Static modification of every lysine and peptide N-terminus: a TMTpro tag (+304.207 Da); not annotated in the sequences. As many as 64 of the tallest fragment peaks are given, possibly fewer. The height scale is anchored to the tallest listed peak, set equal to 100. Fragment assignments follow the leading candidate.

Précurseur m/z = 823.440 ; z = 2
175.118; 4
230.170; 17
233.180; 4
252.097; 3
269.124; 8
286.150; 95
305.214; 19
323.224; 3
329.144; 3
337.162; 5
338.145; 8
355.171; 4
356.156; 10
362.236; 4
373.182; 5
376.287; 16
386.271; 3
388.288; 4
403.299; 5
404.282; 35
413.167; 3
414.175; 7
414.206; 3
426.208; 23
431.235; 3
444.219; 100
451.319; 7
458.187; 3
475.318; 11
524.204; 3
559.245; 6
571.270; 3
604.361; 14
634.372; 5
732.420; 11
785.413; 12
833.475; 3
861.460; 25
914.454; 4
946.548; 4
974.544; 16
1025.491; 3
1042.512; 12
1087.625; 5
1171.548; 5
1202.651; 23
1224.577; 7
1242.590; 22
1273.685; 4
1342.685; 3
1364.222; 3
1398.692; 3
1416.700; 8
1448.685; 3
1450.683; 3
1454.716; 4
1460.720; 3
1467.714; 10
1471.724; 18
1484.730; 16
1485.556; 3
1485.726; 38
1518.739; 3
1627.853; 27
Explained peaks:
175.118 y1 +R
286.150 y2 +E[-18.0106]
373.182 y3 +S
444.219 y4 +A
559.245 y5 +D
785.413 y7 +LL
914.454 y8 +E
1042.512 y9 +Q
1171.548 y10 +E
1242.590 y11 +A
404.282 b1 +V
475.318 b2 +A
604.361 b3 +E
732.420 b4 +Q
861.460 b5 +E
974.544 b6 +L
1087.625 b7 +L
1202.651 b8 +D
1273.685 b9 +A
269.124 y2-NH3
355.171 y3-H2O
356.156 y3-NH3
426.208 y4-H2O
1025.491 y9-NH3
1224.577 y11-H2O
1454.716 b11-NH3
376.287 a1
946.548 a6
329.144 AEQ internal
458.187 AEQE internal
305.214 whole tag
Matches:
1. VAEQELLDASE[-18.0106]R (very likely)
2. VAEQELLDAS[-18.0106]ER (long shot)
The doubt is over which residue is modified.
Calculated mass: 1644.8644 Da | Share of listed intensity explained: 69% | Measured neutral mass: 1644.865 Da | Order not fixed by the main ion series: none

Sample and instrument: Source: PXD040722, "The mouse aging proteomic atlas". Sample from Mus musculus. Sample conditions: strain: C57BL/6J; genotype: wild type; mixed in run: ages 6, 15, 24 and 30 months. The digesting enzyme was trypsin. Run on Orbitrap Fusion Lumos.